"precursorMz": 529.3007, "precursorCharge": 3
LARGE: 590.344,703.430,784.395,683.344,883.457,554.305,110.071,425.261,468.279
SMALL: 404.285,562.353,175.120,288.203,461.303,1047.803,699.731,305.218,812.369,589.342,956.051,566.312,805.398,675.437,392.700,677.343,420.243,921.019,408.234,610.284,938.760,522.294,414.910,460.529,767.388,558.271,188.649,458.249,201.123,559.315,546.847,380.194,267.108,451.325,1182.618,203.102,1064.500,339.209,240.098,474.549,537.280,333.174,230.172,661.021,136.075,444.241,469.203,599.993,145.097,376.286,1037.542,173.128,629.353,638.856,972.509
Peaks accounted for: immonium H = 110.071; internal VT-CO = 173.128; y1 = 175.120; internal VT = 201.123; internal EH = 267.108; y2 = 288.203; y5-H2O++ = 333.174; a1 = 376.286; internal EHL = 380.194; y6++ = 392.700; b1 = 404.285; y3-NH3 = 408.234; y3 = 425.261; b2 = 461.303; y4-NH3 = 537.280; y4 = 554.305; a3 = 562.353; b3 = 590.344; a4 = 675.437; y5 = 683.344; b4 = 703.430; y6 = 784.395; y7 = 883.457; y10 = 1182.618
Proposed peptide: [+304.2071]-VGEIVTEEHLR [99%]
Precursor error: +0.4 ppm | Intensity explained: 64% | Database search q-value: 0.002 | Neutral mass: 1584.880 Da

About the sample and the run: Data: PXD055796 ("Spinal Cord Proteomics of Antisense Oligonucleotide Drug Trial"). Biological source: Homo sapiens. The sample: run type: fraction series; material: spinal cord tissue; extract: high-pH reversed-phase peptide fraction; fraction: 54. Digest: trypsin. How were the spectra acquired? On Orbitrap Astral, using HCD.